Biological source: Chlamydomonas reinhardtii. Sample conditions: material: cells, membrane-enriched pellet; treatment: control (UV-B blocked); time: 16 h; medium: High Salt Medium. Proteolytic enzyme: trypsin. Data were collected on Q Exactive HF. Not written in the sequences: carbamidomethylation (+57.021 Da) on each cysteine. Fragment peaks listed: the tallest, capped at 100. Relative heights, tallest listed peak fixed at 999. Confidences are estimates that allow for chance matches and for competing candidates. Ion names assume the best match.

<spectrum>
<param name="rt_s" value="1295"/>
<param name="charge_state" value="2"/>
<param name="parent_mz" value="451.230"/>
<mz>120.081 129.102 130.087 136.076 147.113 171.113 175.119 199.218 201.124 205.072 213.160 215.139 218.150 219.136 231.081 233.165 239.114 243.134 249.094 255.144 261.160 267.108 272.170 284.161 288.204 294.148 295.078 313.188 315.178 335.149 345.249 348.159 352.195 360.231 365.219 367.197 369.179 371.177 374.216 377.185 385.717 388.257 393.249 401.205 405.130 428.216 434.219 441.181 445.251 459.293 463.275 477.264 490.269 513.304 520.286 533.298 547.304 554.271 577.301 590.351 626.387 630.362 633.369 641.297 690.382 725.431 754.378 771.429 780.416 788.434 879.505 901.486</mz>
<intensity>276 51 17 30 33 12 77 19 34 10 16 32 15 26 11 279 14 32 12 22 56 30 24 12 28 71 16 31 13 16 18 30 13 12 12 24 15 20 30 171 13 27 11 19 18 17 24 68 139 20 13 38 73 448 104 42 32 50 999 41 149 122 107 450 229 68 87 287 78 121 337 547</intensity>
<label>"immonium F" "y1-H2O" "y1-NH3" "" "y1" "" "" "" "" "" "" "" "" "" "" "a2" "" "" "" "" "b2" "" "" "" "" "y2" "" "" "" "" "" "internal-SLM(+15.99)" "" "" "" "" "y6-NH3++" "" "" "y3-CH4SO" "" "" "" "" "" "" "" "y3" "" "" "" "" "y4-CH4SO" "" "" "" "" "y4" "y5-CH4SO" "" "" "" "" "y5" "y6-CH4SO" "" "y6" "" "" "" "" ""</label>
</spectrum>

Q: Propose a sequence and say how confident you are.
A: FLSLM(+15.99)M(+15.99)K
Est. probability: 0.99

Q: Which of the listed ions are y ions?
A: y1, y2, y3, y4, y5 and y6.